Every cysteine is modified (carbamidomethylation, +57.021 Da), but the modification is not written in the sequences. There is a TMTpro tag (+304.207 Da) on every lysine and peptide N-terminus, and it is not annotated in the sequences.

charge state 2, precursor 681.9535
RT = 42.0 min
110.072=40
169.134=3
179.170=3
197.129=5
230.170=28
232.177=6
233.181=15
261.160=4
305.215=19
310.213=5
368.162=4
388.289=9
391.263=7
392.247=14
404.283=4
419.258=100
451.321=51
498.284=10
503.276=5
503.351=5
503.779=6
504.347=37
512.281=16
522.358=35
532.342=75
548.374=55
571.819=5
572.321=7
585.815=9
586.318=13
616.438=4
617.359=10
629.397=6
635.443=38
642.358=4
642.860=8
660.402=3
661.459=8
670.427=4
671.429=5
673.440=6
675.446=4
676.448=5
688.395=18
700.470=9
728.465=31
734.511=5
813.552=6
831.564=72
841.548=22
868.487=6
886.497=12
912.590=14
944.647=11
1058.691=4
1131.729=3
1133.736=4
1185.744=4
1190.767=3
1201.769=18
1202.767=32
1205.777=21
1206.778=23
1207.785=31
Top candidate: NLPVLAK (confident, 99%)
Modifications: only the fixed ones
Chemical formula: C51[13C]14H113N11[15N]4O15
Matched intensity: 53%
Bond coverage: 6 of 6
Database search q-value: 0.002
Protein: Selenide, water dikinase 1 (SEPHS1, P49903)
Position in protein: 292-298
Measured neutral mass: 1361.892 Da
Ion assignments: 451.32 is y1 +K, 522.36 is y2 +A, 635.44 is y3 +L, 734.51 is y4 +V, 831.56 is y5 +P, 944.65 is y6 +L, 419.26 is b1 +N, 532.34 is b2 +L, 629.40 is b3 +P, 728.47 is b4 +V, 841.55 is b5 +L, 912.59 is b6 +A, 391.26 is a1, 504.35 is a2, 700.47 is a4, 813.55 is a5, 673.44 is precursor-NH3++, 169.13 is internal-PV-CO, 197.13 is internal-PV, 310.21 is internal-LPV, 305.22 is tag ion

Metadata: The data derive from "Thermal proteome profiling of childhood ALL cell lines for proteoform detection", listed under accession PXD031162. Taxonomy: Homo sapiens. Thermal proteome profiling of 20 childhood B cell precursor acute lymphoblastic leukemia cell lines was used to detect functional proteoform groups from peptide melting curves and to link proteoform thermal stability to drug sensitivity. Each TMTpro 16-plex set combines eight heating temperatures (41–63 °C) of two cell lines and was deeply fractionated by HiRIEF before LC-MS/MS. Digested with trypsin. MS2 spectra: HCD, acquired on Q Exactive HF.